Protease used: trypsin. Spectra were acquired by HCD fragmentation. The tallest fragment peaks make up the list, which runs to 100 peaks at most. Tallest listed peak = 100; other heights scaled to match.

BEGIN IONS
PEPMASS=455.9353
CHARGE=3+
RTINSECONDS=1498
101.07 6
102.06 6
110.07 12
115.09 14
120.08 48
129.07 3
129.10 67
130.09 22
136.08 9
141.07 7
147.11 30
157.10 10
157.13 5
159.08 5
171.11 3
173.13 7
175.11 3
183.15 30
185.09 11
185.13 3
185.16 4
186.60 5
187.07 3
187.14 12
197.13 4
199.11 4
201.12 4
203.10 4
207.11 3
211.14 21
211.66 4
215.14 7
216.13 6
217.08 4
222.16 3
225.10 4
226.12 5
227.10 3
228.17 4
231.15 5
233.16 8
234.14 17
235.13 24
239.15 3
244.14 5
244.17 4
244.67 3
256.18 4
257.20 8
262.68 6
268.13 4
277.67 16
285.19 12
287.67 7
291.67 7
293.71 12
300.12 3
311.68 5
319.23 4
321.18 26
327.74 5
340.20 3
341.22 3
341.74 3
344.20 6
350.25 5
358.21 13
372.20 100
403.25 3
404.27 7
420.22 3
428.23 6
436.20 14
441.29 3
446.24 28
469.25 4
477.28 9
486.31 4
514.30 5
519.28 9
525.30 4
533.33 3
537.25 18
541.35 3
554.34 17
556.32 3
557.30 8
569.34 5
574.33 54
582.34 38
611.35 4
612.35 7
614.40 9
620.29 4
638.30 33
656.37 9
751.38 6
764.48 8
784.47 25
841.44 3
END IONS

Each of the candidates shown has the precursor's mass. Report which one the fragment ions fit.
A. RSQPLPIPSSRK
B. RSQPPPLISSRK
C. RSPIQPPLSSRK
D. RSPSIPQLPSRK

It is A, RSQPLPIPSSRK.

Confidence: almost certain, 98%
Matched peaks: 101.07 -> Imm-Q, 129.10 -> y1-H2O, 130.09 -> y1-NH3, 147.11 -> y1, 186.60 -> b3++, 235.13 -> b4++, 244.14 -> b2, 287.67 -> y5++, 291.67 -> b5++, 340.20 -> b6++, 344.20 -> a3, 372.20 -> b3, 428.23 -> int. PSSR, 469.25 -> b4, 477.28 -> y4, 554.34 -> a5, 556.32 -> y5-H2O, 557.30 -> y5-NH3, 574.33 -> y5, 582.34 -> b5, 784.47 -> y7